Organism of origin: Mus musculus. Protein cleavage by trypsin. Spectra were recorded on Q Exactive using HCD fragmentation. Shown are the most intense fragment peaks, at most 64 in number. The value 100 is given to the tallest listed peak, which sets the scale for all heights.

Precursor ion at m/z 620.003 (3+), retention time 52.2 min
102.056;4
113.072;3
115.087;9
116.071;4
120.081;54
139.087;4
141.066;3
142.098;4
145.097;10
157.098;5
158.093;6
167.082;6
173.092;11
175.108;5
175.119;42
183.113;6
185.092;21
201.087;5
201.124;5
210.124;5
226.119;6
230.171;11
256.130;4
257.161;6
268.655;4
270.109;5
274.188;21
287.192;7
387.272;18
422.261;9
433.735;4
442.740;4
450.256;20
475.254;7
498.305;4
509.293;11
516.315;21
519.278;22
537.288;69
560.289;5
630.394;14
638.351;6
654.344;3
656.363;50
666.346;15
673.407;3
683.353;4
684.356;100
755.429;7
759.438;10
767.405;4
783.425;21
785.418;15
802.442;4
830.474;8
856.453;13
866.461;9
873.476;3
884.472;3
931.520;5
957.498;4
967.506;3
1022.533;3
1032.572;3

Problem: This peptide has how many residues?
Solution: Peptide length = 14 residues.

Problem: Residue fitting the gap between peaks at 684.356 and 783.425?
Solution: The two peaks differ by 99.069; this matches valine (V), residue mass 99.068.

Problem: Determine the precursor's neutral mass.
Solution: 1856.987 Da, calculated as (m/z − 1.00728) × 3.

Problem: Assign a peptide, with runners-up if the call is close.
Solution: [TMT6plex]-GYSFVTTAER[Deamidated]EIVR [90%]

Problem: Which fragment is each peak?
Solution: 175.12: y1 +R, 274.19: y2 +V, 387.27: y3 +I, 516.32: y4 +E, 673.41: y5 +R[Deamidated], 802.44: y6 +E, 873.48: y7 +A, 287.19: b1 +[TMT6plex]-G, 450.26: b2 +Y, 537.29: b3 +S, 684.36: b4 +F, 783.43: b5 +V, 884.47: b6 +T, 158.09: y1-NH3, 257.16: y2-NH3, 498.31: y4-H2O, 785.42: y6-NH3, 856.45: y7-NH3, 957.50: y8-NH3, 519.28: b3-H2O, 666.35: b4-H2O, 866.46: b6-H2O, 967.51: b7-H2O, 422.26: a2, 509.29: a3, 656.36: a4, 755.43: a5, 145.10: int. TA-CO, 173.09: int. TA, 183.11: int. VT-H2O, 201.09: int. AE, 201.12: int. VT, 102.06: immonium E, 120.08: immonium F, 230.17: tag ion

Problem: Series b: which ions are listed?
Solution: b1, b2, b3, b4, b5 and b6.

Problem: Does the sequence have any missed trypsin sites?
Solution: It has none.